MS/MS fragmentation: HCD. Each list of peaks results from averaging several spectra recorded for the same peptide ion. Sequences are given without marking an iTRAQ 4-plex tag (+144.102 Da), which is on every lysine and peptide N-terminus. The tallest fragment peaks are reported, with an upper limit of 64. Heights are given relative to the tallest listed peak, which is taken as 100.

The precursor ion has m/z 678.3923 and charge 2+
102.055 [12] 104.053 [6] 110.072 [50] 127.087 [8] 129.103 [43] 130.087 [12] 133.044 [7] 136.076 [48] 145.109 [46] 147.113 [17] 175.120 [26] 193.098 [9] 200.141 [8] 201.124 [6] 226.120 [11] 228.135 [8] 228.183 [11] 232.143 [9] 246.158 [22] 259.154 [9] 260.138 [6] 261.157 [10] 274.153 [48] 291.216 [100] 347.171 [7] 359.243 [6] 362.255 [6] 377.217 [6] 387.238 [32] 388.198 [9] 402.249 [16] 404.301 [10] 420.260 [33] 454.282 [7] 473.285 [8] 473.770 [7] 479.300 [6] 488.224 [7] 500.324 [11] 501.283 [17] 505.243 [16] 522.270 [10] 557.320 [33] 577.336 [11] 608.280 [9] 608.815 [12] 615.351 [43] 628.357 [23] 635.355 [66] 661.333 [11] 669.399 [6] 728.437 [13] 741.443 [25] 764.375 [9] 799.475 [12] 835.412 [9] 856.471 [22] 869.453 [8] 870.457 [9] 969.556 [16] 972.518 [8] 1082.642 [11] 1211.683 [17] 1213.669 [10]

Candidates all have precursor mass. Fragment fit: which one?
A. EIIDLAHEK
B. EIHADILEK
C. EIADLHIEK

A. Matched b and y ions stand at 14 for A, 6 for B and 6 for C.

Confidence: secure
Fragment matches: 102.06 = imm. E, 110.07 = imm. H, 145.11 = intact tag, 246.16 = a1, 274.15 = b1, 291.22 = y1, 359.24 = a2, 387.24 = b2, 402.25 = y2-H2O, 420.26 = y2, 500.32 = b3, 557.32 = y3, 615.35 = b4, 628.36 = y4, 728.44 = b5, 741.44 = y5, 799.48 = b6, 856.47 = y6, 969.56 = y7, 1082.64 = y8